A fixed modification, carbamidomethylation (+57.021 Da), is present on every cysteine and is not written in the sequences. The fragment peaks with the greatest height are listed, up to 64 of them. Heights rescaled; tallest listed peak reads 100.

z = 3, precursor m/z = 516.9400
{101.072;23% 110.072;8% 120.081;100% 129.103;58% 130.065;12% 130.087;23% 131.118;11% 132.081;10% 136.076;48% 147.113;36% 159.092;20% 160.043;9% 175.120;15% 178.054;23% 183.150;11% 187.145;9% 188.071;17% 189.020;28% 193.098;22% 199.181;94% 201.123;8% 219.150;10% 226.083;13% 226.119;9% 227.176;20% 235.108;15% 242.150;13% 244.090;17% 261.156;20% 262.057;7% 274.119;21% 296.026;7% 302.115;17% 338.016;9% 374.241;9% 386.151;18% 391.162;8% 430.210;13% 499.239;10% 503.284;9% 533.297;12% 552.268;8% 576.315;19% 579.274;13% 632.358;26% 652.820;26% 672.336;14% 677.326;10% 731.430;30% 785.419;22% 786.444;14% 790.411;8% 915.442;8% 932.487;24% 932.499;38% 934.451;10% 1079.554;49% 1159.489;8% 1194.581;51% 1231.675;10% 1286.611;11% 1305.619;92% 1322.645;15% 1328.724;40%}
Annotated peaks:
101.07 imm Q
120.08 imm F
129.10 y1-H2O
130.09 y1-NH3
147.11 y1
199.18 a2
227.18 b2
242.15 LQ internal
261.16 y2
302.12 FN(-nh3)G internal
374.24 y3
391.16 QDF internal
430.21 FN(-nh3)GK internal
503.28 y4
652.82 y11-H2O++
785.42 y7
932.49 y8
1079.55 y9
1194.58 y10
1305.62 y11-NH3
1322.65 y11
Candidate peptides: {"LLQDFFN(-nh3)GKELNK": 0.75}
Neutral mass: 1547.798 Da

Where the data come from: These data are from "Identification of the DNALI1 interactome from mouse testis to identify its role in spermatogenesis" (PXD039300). Source organism: Mus musculus. Testis lysate immunoprecipitated with anti-DNALI1 antibody and protein A/G beads; eluates acetone-precipitated, trypsin-digested; nanoLC on C18 PepMap 25 cm column, 53 min gradient, Orbitrap Fusion, HCD data-dependent acquisition. The sample: material: testis; genotype: wild type; treatment: anti-DNALI1 immunoprecipitation; extract: anti-DNALI1 immunoprecipitate; method: Orbitrap Fusion HCD DDA. Protease: trypsin. Peaks come from MaxQuant's processed lists, in which most multiply charged fragments are given as 1+.